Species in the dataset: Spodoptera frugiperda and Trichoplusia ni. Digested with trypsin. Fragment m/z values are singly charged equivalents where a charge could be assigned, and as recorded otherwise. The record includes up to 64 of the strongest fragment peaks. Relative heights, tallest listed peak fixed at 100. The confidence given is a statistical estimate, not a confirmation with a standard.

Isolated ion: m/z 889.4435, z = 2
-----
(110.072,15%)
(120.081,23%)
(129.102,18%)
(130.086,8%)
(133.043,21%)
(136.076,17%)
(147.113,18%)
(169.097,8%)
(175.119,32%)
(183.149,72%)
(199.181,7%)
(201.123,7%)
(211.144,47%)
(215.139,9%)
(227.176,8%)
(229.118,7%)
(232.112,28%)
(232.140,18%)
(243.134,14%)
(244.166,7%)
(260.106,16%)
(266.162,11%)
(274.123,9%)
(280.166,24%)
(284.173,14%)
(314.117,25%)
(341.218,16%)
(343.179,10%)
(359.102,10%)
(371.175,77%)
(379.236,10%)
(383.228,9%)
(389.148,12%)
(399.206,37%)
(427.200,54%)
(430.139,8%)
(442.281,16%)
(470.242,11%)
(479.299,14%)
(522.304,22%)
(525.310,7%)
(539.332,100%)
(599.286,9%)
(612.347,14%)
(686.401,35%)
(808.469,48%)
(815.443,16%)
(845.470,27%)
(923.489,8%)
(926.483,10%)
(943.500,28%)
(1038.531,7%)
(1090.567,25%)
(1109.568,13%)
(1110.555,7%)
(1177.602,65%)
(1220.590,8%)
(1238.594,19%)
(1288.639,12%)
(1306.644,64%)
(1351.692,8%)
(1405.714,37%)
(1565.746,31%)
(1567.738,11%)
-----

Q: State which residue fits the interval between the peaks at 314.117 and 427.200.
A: The gap is 113.083, which matches leucine or isoleucine (L/I), residue mass 113.084.

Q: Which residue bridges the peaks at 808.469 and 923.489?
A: For a gap of 115.020, the match is aspartate (D), with residue mass 115.027.

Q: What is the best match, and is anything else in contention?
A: (pyro)-QMALLEADDPVSQLHK [99%]

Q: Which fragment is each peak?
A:
| m/z | ion |
|---|---|
| 427.200 | b4 |
| 808.469 | y7 |
| 399.206 | a4 |
| 314.117 | b3 |
| 1238.594 | y11 |
| 147.113 | y1 |
| 129.102 | y1-H2O |
| 110.072 | imm. H |
| 612.347 | y5 |
| 284.173 | y2 |
| 1109.568 | y10 |
| 266.162 | y2-H2O |
| 1220.590 | y11-H2O |
| 130.086 | y1-NH3 |
| 1351.692 | y12 |
| 923.489 | y8 |
| 1038.531 | y9 |
| 525.310 | y4 |

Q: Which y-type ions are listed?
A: y1, y2, y4, y5, y7, y8, y9, y10, y11 and y12.

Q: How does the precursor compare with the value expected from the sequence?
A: The theoretical value, m/z 889.4431, yields a relative error of +0.5 ppm.

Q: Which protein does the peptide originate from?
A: Suppressor of hairless protein isoform X1 (LOC118273589, A0A9R0EWW9, Spodoptera frugiperda), residues 290 to 305 (other genes whose proteins hold it: 2).